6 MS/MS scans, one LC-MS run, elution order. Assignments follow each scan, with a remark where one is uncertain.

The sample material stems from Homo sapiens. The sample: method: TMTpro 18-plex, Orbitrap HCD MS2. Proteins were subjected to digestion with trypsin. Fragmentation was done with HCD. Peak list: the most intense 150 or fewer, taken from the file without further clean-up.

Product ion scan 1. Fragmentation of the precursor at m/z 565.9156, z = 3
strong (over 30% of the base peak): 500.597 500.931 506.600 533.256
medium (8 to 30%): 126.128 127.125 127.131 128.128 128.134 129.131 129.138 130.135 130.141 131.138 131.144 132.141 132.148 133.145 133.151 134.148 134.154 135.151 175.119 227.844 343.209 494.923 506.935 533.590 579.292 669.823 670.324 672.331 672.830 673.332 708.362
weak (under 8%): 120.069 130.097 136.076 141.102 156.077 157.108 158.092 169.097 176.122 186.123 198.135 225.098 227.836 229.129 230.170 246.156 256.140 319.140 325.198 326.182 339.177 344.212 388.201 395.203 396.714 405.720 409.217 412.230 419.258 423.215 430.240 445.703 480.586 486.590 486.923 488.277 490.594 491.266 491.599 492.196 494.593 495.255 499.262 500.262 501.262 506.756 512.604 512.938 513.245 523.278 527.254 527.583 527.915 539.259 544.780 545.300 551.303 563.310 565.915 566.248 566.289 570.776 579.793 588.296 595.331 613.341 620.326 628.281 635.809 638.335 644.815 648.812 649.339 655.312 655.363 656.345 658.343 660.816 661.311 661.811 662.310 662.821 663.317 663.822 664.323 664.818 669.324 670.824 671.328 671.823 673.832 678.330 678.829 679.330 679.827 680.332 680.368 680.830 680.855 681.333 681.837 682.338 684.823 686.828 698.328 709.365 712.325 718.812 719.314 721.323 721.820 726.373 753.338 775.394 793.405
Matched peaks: 126.128 tag reporter | 127.125 tag reporter | 127.131 tag reporter | 128.128 tag reporter | 128.134 tag reporter | 129.131 tag reporter | 129.138 tag reporter | 130.135 tag reporter | 130.141 tag reporter | 131.138 tag reporter | 131.144 tag reporter | 132.141 tag reporter | 132.148 tag reporter | 133.145 tag reporter | 133.151 tag reporter | 134.148 tag reporter | 134.154 tag reporter | 135.151 tag reporter | 136.076 Y immonium | 157.108 y1-H2O+ | 158.092 y1-NH3+ | 175.119 y1+ | 176.122 y1+ isotope | 229.129 y2-NH3+ | 246.156 y2+ | 325.198 y3-H2O+ | 326.182 y3-NH3+ | 343.209 y3+ | 344.212 y3+ isotope | 396.714 y7-H3PO4++ | 412.230 y4-H3PO4+ | 419.258 b2+ | 423.215 b6-H3PO4++ | 445.703 y7++ | 488.277 b3-H3PO4+ | 492.196 y4-H2O+ | 506.756 y9-H3PO4++ | 533.256 parent-H3PO4+++ | 533.590 parent-H3PO4+++ isotope | 544.780 b8-H3PO4++ | 545.300 b4-H3PO4+ | 565.915 parent+++ | 566.248 parent+++ isotope | 628.281 b9-H3PO4++ | 655.363 y6-H3PO4+ | 708.362 b5-H3PO4+ | 709.365 b5-H3PO4+ isotope | 712.325 b11-H3PO4++ | 753.338 y6+
Top candidate: [+304.2071]-GGS[+79.9663]GYHSRS[+79.9663]PAR (0.98)

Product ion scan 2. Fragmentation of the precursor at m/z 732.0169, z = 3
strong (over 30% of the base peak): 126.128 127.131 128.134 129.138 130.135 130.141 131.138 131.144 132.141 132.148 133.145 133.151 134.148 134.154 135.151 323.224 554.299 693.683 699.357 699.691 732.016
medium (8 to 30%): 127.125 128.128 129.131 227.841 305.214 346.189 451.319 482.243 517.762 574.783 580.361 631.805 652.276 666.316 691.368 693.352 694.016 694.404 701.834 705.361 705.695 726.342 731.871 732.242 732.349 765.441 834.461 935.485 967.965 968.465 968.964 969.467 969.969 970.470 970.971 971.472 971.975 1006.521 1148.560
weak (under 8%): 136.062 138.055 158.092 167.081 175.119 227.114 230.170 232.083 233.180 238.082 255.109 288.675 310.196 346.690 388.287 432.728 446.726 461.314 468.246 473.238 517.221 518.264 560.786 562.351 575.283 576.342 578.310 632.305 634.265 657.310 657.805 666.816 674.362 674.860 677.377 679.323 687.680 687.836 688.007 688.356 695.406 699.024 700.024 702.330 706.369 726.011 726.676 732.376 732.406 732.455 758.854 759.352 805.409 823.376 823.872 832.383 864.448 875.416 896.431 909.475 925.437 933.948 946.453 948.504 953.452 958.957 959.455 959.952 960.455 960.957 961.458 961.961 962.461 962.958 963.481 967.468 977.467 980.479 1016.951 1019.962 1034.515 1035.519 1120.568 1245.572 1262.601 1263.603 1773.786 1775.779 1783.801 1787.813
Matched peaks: 126.128 tag reporter | 127.125 tag reporter | 127.131 tag reporter | 128.128 tag reporter | 128.134 tag reporter | 129.131 tag reporter | 129.138 tag reporter | 130.135 tag reporter | 130.141 tag reporter | 131.138 tag reporter | 131.144 tag reporter | 132.141 tag reporter | 132.148 tag reporter | 133.145 tag reporter | 133.151 tag reporter | 134.148 tag reporter | 134.154 tag reporter | 135.151 tag reporter | 288.675 b2++ | 305.214 tag ion | 346.189 b3++ | 346.690 b3++ isotope | 446.726 b5++ | 451.319 y1+ | 461.314 b1+ | 473.238 b6-H2O++ | 482.243 b6++ | 517.762 b7++ | 518.264 b7++ isotope | 562.351 y2-H2O+ | 574.783 b8++ | 575.283 b8++ isotope | 576.342 b2+ | 580.361 y2+ | 631.805 b9++ | 632.305 b9++ isotope | 666.316 b10-H3PO4++ | 666.816 b10-H3PO4++ isotope | 677.377 y3-NH3+ | 691.368 b3+ | 694.404 y3+ | 695.406 y3+ isotope | 699.357 parent-H3PO4+++ | 699.691 parent-H3PO4+++ isotope | 700.024 parent-H3PO4+++ 2nd isotope | 701.834 b11-H3PO4++ | 702.330 b11-H3PO4++ isotope | 726.011 parent-H2O+++ | 726.342 parent-NH3+++ | 726.676 parent-NH3+++ isotope | 732.016 parent+++ | 732.349 parent+++ isotope | 758.854 b12-H3PO4++ | 759.352 b12-H3PO4++ isotope | 765.441 y4+ | 805.409 b4+ | 823.376 b13-H3PO4++ | 823.872 b13-H3PO4++ isotope | 834.461 y5-H3PO4+ | 875.416 b5-NH3+ | 935.485 a6+ | 946.453 b6-NH3+ | 948.504 y6-H3PO4+ | 963.481 b6+ | 1006.521 a7+ | 1034.515 b7+ | 1035.519 b7+ isotope | 1120.568 a8+ | 1148.560 b8+ | 1245.572 b9-NH3+ | 1262.601 b9+ | 1263.603 b9+ isotope
Top candidate: [+304.2071]-RDDNSAANNS[+79.9663]ANEK[+304.2071] (0.99)

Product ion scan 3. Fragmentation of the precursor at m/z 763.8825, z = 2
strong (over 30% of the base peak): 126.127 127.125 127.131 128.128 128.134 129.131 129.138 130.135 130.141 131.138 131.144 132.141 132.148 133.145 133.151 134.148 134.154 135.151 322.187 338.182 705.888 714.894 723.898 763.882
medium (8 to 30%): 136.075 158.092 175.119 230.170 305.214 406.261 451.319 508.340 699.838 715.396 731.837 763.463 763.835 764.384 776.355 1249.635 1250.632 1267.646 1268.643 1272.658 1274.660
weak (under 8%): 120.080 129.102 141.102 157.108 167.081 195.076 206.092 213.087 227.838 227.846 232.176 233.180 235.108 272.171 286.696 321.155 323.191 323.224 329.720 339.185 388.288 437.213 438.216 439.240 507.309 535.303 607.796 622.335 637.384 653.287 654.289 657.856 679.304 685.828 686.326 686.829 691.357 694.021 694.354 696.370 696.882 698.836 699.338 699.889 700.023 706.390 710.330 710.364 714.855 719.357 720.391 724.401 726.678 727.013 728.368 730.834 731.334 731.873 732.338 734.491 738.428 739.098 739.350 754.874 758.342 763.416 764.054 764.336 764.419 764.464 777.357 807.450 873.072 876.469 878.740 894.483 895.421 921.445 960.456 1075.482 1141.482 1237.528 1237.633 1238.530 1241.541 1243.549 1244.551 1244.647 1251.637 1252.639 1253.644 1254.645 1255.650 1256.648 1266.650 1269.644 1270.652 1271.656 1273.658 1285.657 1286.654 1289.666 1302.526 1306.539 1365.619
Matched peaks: 126.127 tag reporter | 127.125 tag reporter | 127.131 tag reporter | 128.128 tag reporter | 128.134 tag reporter | 129.131 tag reporter | 129.138 tag reporter | 130.135 tag reporter | 130.141 tag reporter | 131.138 tag reporter | 131.144 tag reporter | 132.141 tag reporter | 132.148 tag reporter | 133.145 tag reporter | 133.151 tag reporter | 134.148 tag reporter | 134.154 tag reporter | 135.151 tag reporter | 305.214 tag ion | 406.261 b1+ | 451.319 y1+ | 507.309 a2+ | 508.340 y2+ | 535.303 b2+ | 622.335 b3+ | 637.384 y3+ | 691.357 b4-H3PO4+ | 714.894 parent-H3PO4++ | 715.396 parent-H3PO4++ isotope | 738.428 y4+ | 754.874 parent-H2O++ | 763.882 parent++ | 764.384 parent++ isotope | 807.450 y5-H3PO4+ | 894.483 y6-H3PO4+ | 921.445 b6-H3PO4+
Top candidate: [+304.2071]-TESS[+79.9663]TEGK[+304.2071] (0.95)

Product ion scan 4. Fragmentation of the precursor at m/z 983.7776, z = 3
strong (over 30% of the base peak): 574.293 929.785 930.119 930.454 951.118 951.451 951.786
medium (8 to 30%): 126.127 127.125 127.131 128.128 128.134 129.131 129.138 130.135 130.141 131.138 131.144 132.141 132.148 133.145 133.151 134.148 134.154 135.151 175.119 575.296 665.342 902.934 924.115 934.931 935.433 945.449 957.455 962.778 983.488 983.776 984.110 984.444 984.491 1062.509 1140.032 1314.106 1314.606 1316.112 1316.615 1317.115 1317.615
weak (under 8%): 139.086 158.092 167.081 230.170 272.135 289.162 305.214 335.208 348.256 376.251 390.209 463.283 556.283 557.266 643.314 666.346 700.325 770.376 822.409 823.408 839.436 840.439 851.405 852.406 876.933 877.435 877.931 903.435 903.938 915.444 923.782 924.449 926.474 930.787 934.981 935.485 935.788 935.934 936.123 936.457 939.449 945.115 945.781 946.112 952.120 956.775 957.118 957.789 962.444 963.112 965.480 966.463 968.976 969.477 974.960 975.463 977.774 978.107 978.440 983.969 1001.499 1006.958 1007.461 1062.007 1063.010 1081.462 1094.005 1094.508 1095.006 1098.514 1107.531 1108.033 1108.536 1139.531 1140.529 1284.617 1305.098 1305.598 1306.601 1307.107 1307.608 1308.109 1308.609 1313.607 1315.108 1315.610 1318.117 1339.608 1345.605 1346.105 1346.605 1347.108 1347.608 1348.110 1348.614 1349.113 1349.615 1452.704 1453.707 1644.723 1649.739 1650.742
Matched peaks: 126.127 tag reporter | 127.125 tag reporter | 127.131 tag reporter | 128.128 tag reporter | 128.134 tag reporter | 129.131 tag reporter | 129.138 tag reporter | 130.135 tag reporter | 130.141 tag reporter | 131.138 tag reporter | 131.144 tag reporter | 132.141 tag reporter | 132.148 tag reporter | 133.145 tag reporter | 133.151 tag reporter | 134.148 tag reporter | 134.154 tag reporter | 135.151 tag reporter | 158.092 y1-NH3+ | 175.119 y1+ | 272.135 y2-NH3+ | 289.162 y2+ | 305.214 tag ion | 348.256 a1+ | 376.251 b1+ | 390.209 y3+ | 463.283 b2+ | 556.283 y5-H2O+ | 557.266 y5-NH3+ | 574.293 y5+ | 575.296 y5+ isotope | 643.314 y6-H3PO4+ | 665.342 b4+ | 666.346 b4+ isotope | 700.325 b11++ | 823.408 a6+ | 839.436 y8-H3PO4+ | 840.439 y8-H3PO4+ isotope | 851.405 b6+ | 852.406 b6+ isotope | 926.474 y9-H3PO4+ | 934.931 b16++ | 935.433 b16++ isotope | 935.934 b16++ 2nd isotope | 951.118 parent-H3PO4+++ | 951.451 parent-H3PO4+++ isotope | 951.786 parent-H3PO4+++ 2nd isotope | 952.120 parent-H3PO4+++ 3rd isotope | 962.444 parent-CH4SO+++ | 962.778 parent-CH4SO+++ isotope | 963.112 parent-CH4SO+++ 2nd isotope | 977.774 parent-H2O+++ | 978.107 parent-NH3+++ | 978.440 parent-NH3+++ isotope | 983.776 parent+++ | 984.110 parent+++ isotope | 984.444 parent+++ 2nd isotope | 1006.958 b18++ | 1007.461 b18++ isotope | 1081.462 y10+ | 1094.005 y22-H3PO4++ | 1094.508 y22-H3PO4++ isotope | 1095.006 y22-H3PO4++ 2nd isotope | 1098.514 y11-H3PO4+ | 1139.531 b21-H3PO4++ | 1140.032 b21-H3PO4++ isotope | 1140.529 b21-H3PO4++ 2nd isotope | 1284.617 y13-H3PO4+ | 1452.704 y15-H3PO4+ | 1453.707 y15-H3PO4+ isotope
Top candidate: [+304.2071]-ASSDGEGTM[+15.9949]SRPASVDGSPVS[+79.9663]PSTNR (0.99)

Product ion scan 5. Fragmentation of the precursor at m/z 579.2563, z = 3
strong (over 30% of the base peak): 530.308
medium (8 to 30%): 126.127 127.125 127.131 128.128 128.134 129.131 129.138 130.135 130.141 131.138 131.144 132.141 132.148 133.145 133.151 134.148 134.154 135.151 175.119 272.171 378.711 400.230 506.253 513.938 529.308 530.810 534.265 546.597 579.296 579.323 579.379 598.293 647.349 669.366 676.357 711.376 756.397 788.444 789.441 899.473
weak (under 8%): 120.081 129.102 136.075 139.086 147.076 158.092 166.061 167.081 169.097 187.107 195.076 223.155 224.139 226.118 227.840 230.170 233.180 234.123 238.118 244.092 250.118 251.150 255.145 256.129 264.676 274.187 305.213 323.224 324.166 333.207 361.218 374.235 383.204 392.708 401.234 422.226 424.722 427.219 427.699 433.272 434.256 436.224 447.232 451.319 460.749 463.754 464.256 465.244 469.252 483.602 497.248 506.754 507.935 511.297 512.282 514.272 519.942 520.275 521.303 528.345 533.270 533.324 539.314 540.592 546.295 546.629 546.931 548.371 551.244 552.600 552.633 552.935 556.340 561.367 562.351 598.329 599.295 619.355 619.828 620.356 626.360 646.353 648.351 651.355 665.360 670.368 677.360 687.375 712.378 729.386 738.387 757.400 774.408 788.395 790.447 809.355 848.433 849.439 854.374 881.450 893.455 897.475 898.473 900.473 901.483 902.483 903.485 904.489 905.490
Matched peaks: 126.127 tag reporter | 127.125 tag reporter | 127.131 tag reporter | 128.128 tag reporter | 128.134 tag reporter | 129.131 tag reporter | 129.138 tag reporter | 130.135 tag reporter | 130.141 tag reporter | 131.138 tag reporter | 131.144 tag reporter | 132.141 tag reporter | 132.148 tag reporter | 133.145 tag reporter | 133.151 tag reporter | 134.148 tag reporter | 134.154 tag reporter | 135.151 tag reporter | 158.092 y1-NH3+ | 175.119 y1+ | 238.118 internal PAS-H2O | 256.129 internal PAS | 274.187 y2+ | 305.213 tag ion | 361.218 y3+ | 392.708 b4-H3PO4++ | 436.224 b5-H3PO4++ | 447.232 y9-H3PO4++ | 465.244 b1+ | 511.297 y5-H2O+ | 512.282 y5-NH3+ | 529.308 y5+ | 534.265 b2-H3PO4+ | 546.597 parent-H3PO4+++ | 546.931 parent-H3PO4+++ isotope | 598.329 y6-H3PO4+ | 647.349 b3-H3PO4+ | 648.351 b3-H3PO4+ isotope | 669.366 y7-H3PO4+ | 670.368 y7-H3PO4+ isotope | 756.397 y8-H3PO4+ | 757.400 y8-H3PO4+ isotope | 854.374 y8+ | 893.455 y9-H3PO4+
Top candidate: [+304.2071]-C[+57.0215]S[+79.9663]LHSAS[+79.9663]PASVR (0.98)

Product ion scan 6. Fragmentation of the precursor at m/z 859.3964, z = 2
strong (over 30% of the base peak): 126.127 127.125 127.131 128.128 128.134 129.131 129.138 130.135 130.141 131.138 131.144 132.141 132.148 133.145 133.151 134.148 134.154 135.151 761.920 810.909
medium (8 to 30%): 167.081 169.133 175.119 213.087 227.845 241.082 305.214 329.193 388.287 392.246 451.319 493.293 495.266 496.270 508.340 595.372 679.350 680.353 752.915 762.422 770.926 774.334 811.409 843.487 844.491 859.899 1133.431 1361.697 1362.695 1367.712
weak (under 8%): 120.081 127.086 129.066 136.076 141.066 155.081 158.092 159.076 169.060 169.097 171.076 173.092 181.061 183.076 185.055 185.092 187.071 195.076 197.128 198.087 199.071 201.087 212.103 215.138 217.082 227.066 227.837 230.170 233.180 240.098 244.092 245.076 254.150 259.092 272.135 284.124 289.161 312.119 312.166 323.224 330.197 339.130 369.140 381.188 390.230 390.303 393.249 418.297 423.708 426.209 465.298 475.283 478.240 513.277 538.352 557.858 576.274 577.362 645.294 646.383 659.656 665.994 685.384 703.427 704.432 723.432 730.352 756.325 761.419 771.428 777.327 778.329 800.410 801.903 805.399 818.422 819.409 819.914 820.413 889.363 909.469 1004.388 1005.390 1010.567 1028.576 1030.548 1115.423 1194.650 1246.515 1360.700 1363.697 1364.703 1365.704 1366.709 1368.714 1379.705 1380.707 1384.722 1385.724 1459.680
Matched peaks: 126.127 tag reporter | 127.125 tag reporter | 127.131 tag reporter | 128.128 tag reporter | 128.134 tag reporter | 129.131 tag reporter | 129.138 tag reporter | 130.135 tag reporter | 130.141 tag reporter | 131.138 tag reporter | 131.144 tag reporter | 132.141 tag reporter | 132.148 tag reporter | 133.145 tag reporter | 133.151 tag reporter | 134.148 tag reporter | 134.154 tag reporter | 135.151 tag reporter | 158.092 y1-NH3+ | 175.119 y1+ | 305.214 tag ion | 312.166 y3-NH3+ | 329.193 y3+ | 330.197 y3+ isotope | 392.246 b1+ | 393.249 b1+ isotope | 465.298 a2+ | 475.283 b2-H2O+ | 493.293 b2+ | 495.266 y5-H2O+ | 496.270 y5-H2O+ isotope | 513.277 y5+ | 679.350 y7-H3PO4+ | 703.427 b4+ | 704.432 b4+ isotope | 777.327 y7+ | 778.329 y7+ isotope | 843.487 b6-H3PO4+
Top candidate: [+304.2071]-STPLAS[+79.9663]PS[+79.9663]PSPGR (0.55) or [+304.2071]-STPLAS[+79.9663]PSPS[+79.9663]PGR (0.45)